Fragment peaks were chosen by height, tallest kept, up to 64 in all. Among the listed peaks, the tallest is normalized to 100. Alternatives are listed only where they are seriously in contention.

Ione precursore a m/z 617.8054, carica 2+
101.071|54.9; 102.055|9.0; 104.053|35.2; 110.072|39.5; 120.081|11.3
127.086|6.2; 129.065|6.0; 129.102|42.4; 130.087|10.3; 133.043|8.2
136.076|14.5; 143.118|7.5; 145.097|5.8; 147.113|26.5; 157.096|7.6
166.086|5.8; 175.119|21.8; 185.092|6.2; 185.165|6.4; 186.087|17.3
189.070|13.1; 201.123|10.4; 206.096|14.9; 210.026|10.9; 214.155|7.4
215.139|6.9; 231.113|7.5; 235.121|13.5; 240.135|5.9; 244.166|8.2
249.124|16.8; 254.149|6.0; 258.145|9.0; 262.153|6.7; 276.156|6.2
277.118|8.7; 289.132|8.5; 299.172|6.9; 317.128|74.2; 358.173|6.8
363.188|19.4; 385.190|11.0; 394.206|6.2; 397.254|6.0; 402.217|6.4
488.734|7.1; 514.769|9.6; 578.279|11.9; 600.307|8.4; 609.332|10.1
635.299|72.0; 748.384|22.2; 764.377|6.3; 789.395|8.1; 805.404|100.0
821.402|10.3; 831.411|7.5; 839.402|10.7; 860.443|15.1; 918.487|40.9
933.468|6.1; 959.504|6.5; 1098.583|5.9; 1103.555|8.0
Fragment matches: 101.071 imm(Q) | 102.055 imm(E) | 104.053 imm(M) | 129.102 y1-H2O | 130.087 y1-NH3 | 147.113 y1 | 186.087 GQ internal | 189.070 b2 | 258.145 y2-H2O | 276.156 y2 | 289.132 a3 | 299.172 GQL internal | 317.128 b3 | 363.188 y3 | 394.206 y8-H2O²⁺ | 514.769 y10-H2O²⁺ | 578.279 y5 | 635.299 y6 | 748.384 y7 | 805.404 y8 | 918.487 y9 | 1103.555 y11
Ranking:
1. MGQLGIGSQSEK (99%)
Modified residues: none
Formula: C50H87N15O19S
Calculated monoisotopic mass: 1233.6023 Da
Precursor mass error: -4.9 ppm
Cleavages seen: 10 of 11
Neutral mass: 1233.596 Da
Residues the ladder does not order: S8-Q9

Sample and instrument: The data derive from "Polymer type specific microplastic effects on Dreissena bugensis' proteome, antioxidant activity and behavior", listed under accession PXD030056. Taxonomy: Dreissena rostriformis bugensis. Conditions of this sample: material: digestive gland. The digestion used trypsin. Instrument of acquisition: Q Exactive HF-X.